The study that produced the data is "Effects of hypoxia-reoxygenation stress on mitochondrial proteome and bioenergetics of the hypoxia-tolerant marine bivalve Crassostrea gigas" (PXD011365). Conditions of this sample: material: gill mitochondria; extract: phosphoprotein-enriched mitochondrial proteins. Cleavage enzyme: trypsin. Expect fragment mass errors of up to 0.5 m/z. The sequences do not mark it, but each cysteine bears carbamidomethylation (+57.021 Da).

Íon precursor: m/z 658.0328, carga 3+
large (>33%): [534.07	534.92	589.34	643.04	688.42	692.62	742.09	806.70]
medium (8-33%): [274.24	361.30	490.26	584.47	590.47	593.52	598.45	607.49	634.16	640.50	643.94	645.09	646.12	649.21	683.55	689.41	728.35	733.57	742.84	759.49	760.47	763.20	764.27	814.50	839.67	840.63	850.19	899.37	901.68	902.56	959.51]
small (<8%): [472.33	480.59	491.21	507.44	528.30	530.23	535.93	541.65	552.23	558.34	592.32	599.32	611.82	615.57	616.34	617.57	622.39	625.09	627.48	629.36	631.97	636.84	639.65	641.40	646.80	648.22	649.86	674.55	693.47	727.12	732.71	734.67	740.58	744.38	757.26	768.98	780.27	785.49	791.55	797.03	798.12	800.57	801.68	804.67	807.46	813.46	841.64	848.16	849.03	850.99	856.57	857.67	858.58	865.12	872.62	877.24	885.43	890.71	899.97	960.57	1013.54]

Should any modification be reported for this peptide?
The answer is no.

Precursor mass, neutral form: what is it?
Take the m/z, subtract 1.00728, multiply what remains by 3, and you get 1971.077 Da.

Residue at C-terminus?
That is arginine (R).

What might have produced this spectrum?
AVSYLQHITSLAVVESVR, 99%

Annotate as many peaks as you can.
274.24 = y2, 361.30 = y3, 490.26 = y4, 589.34 = y5, 688.42 = y6, 759.49 = y7, 872.62 = y8, 959.51 = y9, 901.68 = y16^2+, 1013.54 = b9, 607.49 = b11^2+, 643.04 = b12^2+, 692.62 = b13^2+, 742.09 = b14^2+, 806.70 = b15^2+, 850.19 = b16^2+, 899.37 = b17^2+, 598.45 = b11-H2O^2+, 683.55 = b13-H2O^2+, 491.21 = y4 13C, 590.47 = y5 13C, 689.41 = y6 13C, 760.47 = y7 13C, 960.57 = y9 13C

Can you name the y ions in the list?
y2, y3, y4, y5, y6, y7, y8, y9 and y16.

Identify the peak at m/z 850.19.
Ion b16^2+ is the peak at m/z 850.19: the first 16 residues (AVSYLQHITSLAVVES), charge 2+.